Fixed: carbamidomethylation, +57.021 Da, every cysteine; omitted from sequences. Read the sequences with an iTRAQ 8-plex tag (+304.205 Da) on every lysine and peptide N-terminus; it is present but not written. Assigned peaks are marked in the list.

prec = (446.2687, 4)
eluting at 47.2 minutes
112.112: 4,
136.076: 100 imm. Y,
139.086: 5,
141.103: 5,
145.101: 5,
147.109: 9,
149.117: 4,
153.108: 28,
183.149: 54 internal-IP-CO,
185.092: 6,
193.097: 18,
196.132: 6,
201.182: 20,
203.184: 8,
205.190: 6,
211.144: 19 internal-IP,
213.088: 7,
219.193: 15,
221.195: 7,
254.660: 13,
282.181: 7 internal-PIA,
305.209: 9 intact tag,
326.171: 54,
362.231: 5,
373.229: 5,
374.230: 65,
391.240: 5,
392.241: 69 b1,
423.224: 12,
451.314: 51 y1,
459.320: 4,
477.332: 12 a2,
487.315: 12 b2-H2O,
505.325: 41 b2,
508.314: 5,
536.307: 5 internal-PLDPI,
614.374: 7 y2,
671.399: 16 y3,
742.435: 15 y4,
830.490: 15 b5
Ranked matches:
#1 SIPLDPIAGYK 99%
Modifications: only the fixed ones | Formula: C69[13C]14H136N18[15N]2O22 | Monoisotopic mass: 1781.0548 Da | Precursor mass error: -5.1 ppm | Bond coverage: 7 of 10

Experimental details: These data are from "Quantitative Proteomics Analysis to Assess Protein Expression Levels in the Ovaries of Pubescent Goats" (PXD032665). Sample species: Capra hircus. Peptides were generated by digestion with trypsin. Data were collected on Q Exactive HF.